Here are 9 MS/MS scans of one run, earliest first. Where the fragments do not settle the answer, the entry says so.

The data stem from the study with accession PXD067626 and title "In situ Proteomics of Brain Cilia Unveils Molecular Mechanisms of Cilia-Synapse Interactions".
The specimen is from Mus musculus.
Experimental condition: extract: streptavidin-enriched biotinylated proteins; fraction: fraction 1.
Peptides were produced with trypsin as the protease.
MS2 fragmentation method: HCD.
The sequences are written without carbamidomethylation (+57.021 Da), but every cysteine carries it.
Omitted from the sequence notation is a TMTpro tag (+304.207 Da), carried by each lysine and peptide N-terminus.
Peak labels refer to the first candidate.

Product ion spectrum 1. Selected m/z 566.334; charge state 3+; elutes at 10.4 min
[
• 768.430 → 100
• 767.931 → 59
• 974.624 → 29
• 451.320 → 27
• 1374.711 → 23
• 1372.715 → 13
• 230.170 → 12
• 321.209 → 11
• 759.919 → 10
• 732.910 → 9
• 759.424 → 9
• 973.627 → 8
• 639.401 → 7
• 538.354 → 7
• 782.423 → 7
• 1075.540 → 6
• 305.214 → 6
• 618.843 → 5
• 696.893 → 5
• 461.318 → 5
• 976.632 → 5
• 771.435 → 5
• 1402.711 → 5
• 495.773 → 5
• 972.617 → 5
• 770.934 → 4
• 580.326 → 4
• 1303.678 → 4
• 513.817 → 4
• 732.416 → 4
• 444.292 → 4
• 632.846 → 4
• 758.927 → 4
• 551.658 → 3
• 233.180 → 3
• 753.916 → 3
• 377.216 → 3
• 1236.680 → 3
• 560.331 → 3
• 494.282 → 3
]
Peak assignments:
451.320	y1
538.354	y2
639.401	y3
1236.680	y10
618.843	y10²⁺
461.318	b1
494.282	b7²⁺
580.326	b9²⁺
560.331	p-H2O³⁺
305.214	cleaved tag
Likeliest peptide: RPPSGTSATSK
Confidence: very high

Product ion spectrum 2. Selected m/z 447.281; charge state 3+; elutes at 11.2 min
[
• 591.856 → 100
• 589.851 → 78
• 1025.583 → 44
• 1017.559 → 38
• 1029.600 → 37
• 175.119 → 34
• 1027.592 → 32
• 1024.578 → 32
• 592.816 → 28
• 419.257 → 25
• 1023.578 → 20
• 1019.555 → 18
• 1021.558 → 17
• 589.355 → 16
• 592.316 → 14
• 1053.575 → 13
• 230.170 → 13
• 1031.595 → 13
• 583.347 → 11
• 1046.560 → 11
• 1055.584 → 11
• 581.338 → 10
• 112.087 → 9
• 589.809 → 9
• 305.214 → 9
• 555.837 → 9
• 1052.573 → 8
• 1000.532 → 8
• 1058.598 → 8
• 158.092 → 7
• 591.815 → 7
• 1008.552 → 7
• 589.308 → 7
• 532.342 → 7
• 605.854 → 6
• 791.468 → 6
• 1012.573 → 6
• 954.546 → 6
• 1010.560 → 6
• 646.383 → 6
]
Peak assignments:
175.119	y1
419.257	b1
532.342	b2
646.383	b4
158.092	y1-NH3
791.468	y5-NH3
112.087	imm. R-NH3
305.214	cleaved tag
Likeliest peptide: NLGGSKR
Confidence: high

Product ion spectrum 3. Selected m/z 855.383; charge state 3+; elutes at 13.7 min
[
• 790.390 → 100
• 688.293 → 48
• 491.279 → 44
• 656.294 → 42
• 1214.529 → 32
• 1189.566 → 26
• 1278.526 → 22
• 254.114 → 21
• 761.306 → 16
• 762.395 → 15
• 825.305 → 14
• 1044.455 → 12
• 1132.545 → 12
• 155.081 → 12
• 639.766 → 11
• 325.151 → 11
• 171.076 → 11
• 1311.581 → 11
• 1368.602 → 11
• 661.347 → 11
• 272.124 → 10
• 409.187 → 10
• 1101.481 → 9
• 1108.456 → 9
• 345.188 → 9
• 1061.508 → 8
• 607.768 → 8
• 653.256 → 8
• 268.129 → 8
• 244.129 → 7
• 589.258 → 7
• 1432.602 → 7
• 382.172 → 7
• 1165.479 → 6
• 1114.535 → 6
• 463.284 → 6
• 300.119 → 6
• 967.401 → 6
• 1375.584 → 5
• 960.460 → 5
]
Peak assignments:
409.187	y3
653.256	y5
825.305	y7
1108.456	y10
1165.479	y11
1278.526	y12
639.766	y12²⁺
1375.584	y13
688.293	y13²⁺
1432.602	y14
491.279	b2
661.347	b4
790.390	b5
960.460	b7
1061.508	b8
1132.545	b9
1189.566	b10
345.188	y3-CH4SO
589.258	y5-CH4SO
761.306	y7-CH4SO
1044.455	y10-CH4SO
1101.481	y11-CH4SO
1214.529	y12-CH4SO
607.768	y12-CH4SO²⁺
1311.581	y13-CH4SO
656.294	y13-CH4SO²⁺
1368.602	y14-CH4SO
1114.535	b9-H2O
463.284	a2
762.395	a5
155.081	internal GP
171.076	internal P(ox)G
244.129	internal SVG
254.114	internal P(ox)GT-H2O
268.129	internal GPP(ox)
272.124	internal P(ox)GT
300.119	internal EP(ox)G
325.151	internal GPP(ox)G
Likeliest peptide: GEP(ox)GEP(ox)GTAGPP(ox)GPSVGDEDSM(ox)R
Confidence: moderate

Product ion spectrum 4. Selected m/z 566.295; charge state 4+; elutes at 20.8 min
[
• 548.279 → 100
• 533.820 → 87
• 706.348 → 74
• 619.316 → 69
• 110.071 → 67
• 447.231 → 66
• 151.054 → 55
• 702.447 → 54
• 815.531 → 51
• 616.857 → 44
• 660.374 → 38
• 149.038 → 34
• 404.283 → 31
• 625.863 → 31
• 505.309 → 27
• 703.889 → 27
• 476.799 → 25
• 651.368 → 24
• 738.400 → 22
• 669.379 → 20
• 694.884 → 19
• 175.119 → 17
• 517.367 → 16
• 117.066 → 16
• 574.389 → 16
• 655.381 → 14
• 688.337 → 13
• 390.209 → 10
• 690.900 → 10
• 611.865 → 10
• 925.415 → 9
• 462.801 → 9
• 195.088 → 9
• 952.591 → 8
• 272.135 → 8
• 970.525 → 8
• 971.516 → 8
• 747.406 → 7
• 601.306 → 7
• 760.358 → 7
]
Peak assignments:
175.119	y1
390.209	y3
447.231	y4
548.279	y5
619.316	y6
706.348	y7
404.283	b1
517.367	b2
574.389	b3
702.447	b4
815.531	b5
952.591	b6
476.799	b6²⁺
505.309	b7²⁺
533.820	b8²⁺
611.865	b9²⁺
655.381	b10²⁺
272.135	y2-NH3
601.306	y6-H2O
688.337	y7-H2O
195.088	internal HG
110.071	imm. H
Likeliest peptide: VLGQLHGGRSSCSATGTNR
Confidence: moderate

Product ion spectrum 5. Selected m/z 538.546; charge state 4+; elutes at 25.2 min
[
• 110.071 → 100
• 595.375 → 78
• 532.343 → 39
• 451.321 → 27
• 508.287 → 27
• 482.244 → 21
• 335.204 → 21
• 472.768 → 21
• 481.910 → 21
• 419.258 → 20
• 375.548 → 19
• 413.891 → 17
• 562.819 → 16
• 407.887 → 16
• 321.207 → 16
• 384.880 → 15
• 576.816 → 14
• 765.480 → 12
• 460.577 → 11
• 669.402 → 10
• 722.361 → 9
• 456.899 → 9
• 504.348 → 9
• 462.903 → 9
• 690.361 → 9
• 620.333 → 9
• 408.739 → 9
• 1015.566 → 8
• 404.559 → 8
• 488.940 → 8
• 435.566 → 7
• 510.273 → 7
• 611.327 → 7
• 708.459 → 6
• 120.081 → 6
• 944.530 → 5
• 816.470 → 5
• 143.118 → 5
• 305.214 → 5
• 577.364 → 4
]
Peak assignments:
451.321	y1
595.375	y3
708.459	y4
765.480	y5
419.258	b1
532.343	b2
669.402	b3
335.204	b3²⁺
816.470	b4
408.739	b4²⁺
944.530	b5
472.768	b5²⁺
1015.566	b6
508.287	b6²⁺
576.816	b7²⁺
384.880	b7³⁺
620.333	b8²⁺
413.891	b8³⁺
462.903	b9³⁺
722.361	b10²⁺
481.910	b10³⁺
577.364	y3-H2O
611.327	b8-H2O²⁺
504.348	a2
110.071	imm. H
120.081	imm. F
305.214	cleaved tag
482.244	b10³⁺ M+1
Likeliest peptide: NLHFQAHSM(ox)GLGSK
Confidence: very high

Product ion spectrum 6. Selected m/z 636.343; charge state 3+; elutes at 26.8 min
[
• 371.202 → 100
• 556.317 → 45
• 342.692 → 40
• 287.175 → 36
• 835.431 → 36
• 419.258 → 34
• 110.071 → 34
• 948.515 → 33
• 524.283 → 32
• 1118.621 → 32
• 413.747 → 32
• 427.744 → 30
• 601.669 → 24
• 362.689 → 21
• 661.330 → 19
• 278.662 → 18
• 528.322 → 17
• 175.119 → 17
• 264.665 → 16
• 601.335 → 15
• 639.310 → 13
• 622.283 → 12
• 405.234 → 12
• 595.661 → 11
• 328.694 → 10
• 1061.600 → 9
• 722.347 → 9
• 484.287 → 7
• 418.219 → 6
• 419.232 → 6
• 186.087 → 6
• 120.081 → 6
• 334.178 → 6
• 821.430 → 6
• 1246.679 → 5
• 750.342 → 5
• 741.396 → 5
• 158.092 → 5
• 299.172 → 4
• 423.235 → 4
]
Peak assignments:
175.119	y1
419.258	b1
556.317	b2
278.662	b2²⁺
158.092	y1-NH3
528.322	a2
110.071	imm. H
120.081	imm. F
Likeliest peptide: NHPRVYQNRDFR at M+1
Confidence: moderate

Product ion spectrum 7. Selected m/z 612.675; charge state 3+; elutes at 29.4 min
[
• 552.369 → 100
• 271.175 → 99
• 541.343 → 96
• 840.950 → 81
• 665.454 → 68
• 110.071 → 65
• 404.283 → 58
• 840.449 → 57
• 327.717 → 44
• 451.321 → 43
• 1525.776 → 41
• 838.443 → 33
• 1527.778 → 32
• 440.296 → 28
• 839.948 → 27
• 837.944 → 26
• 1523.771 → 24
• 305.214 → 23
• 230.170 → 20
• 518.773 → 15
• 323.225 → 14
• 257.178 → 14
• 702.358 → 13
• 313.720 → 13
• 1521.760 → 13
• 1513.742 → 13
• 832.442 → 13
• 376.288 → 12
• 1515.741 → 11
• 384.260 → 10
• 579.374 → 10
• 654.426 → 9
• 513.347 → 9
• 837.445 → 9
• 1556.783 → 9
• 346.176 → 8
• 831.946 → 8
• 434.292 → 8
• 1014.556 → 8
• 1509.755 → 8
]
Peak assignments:
451.321	y1
552.369	y2
518.773	b7²⁺
434.292	y1-NH3
110.071	imm. H
305.214	cleaved tag
Likeliest peptide: STLVGHDTFTK with a sodium ion in place of a proton (+21.982 Da); the site is not settled
Confidence: very low

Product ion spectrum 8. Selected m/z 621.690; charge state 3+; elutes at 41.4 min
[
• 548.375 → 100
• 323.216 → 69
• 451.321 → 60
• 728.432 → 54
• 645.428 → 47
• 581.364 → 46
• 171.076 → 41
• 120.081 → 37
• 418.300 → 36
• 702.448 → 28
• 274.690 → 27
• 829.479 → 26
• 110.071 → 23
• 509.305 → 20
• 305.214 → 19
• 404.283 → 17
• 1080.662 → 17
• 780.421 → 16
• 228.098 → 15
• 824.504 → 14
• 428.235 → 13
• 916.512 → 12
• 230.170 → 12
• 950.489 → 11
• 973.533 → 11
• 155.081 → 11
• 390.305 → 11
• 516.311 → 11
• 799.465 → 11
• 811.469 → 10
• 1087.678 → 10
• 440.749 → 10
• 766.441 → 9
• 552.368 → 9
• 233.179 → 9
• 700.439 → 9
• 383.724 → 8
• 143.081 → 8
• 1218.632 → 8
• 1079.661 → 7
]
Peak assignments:
451.321	y1
548.375	y2
274.690	y2²⁺
645.428	y3
323.216	y3²⁺
702.448	y4
428.235	y10³⁺
418.300	b1
581.364	b2
728.432	b3
829.479	b4
916.512	b5
973.533	b6
1218.632	b9
811.469	b4-H2O
390.305	a1
700.439	a3
155.081	internal GP
120.081	imm. F
305.214	cleaved tag
Likeliest peptide: IYFTSGTSGPPK
Confidence: very high

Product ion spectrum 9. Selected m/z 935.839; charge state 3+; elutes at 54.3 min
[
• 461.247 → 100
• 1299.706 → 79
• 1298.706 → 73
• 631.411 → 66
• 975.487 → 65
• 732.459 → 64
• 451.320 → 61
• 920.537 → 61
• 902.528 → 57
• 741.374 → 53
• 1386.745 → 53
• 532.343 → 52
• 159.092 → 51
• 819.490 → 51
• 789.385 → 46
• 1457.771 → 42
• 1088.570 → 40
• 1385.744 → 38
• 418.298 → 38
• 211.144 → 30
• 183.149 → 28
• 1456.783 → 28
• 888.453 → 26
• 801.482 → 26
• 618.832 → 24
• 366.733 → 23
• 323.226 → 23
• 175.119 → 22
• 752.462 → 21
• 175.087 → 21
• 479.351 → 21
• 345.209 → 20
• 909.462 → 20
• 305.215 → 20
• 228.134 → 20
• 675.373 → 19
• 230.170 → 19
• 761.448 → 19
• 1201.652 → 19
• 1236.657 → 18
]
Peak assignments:
175.119	y1
461.247	y4
789.385	y7
888.453	y8
975.487	y9
1088.570	y10
1201.652	y11
1298.706	y12
1385.744	y13
1456.783	y14
418.298	b1
532.343	b2
631.411	b3
732.459	b4
819.490	b5
920.537	b6
1236.657	b8
801.482	b5-H2O
902.528	b6-H2O
183.149	internal PL-CO
211.144	internal PL
228.134	internal NL
159.092	imm. W
305.215	cleaved tag
1299.706	y12 M+1
1386.745	y13 M+1
Likeliest peptide: LNVTSTW(ox)NLASPLLSVNVDGTQR
Confidence: moderate